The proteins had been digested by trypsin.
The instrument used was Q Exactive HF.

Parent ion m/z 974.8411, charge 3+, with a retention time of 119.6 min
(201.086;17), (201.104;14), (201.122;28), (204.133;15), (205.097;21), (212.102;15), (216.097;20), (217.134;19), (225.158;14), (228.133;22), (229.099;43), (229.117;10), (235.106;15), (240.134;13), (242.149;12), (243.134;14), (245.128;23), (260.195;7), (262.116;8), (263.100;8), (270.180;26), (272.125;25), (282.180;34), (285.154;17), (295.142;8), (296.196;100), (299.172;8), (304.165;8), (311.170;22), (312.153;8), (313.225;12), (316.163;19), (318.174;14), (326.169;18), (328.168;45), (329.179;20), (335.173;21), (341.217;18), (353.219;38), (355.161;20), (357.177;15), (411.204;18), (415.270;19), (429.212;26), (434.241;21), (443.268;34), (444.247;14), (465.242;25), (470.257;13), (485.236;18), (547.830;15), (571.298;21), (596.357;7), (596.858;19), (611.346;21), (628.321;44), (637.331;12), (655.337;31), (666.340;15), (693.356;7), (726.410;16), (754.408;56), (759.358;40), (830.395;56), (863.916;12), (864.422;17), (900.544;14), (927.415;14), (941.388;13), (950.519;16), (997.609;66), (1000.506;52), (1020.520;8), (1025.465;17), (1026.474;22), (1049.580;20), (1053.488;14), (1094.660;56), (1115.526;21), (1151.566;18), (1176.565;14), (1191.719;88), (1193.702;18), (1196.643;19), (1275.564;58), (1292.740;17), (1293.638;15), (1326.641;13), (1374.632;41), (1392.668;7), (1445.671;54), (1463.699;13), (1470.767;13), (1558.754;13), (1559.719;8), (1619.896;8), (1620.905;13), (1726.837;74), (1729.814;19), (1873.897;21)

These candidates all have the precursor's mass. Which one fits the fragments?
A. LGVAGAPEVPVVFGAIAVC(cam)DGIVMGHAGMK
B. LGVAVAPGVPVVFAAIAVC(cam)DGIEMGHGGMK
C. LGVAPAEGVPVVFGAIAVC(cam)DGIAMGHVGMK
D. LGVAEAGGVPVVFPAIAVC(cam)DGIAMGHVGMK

Selected: D, LGVAEAGGVPVVFPAIAVC(cam)DGIAMGHVGMK.

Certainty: 99%
Peak assignments: 228.133 [internal GVA], 242.149 [internal GIA], 270.180 [b3], 272.125 [internal AEA], 282.180 [internal PAI], 285.154 [internal AGGV], 296.196 [internal VPV], 311.170 [internal GGVP], 313.225 [a4], 316.163 [internal FPA], 335.173 [y3], 341.217 [b4], 353.219 [internal GVPV], 357.177 [internal GVAE], 434.241 [y4], 470.257 [b5], 571.298 [y5], 628.321 [y6], 637.331 [b8-H2O], 655.337 [b8], 726.410 [a9], 754.408 [b9], 759.358 [y7], 830.395 [y8], 863.916 [y17^2], 864.422 [y17^2 13C], 950.519 [b11], 1000.506 [y10], 1049.580 [b12], 1115.526 [y11], 1275.564 [y12], 1374.632 [y13], 1445.671 [y14], 1558.754 [y15], 1726.837 [y17], 1873.897 [y18]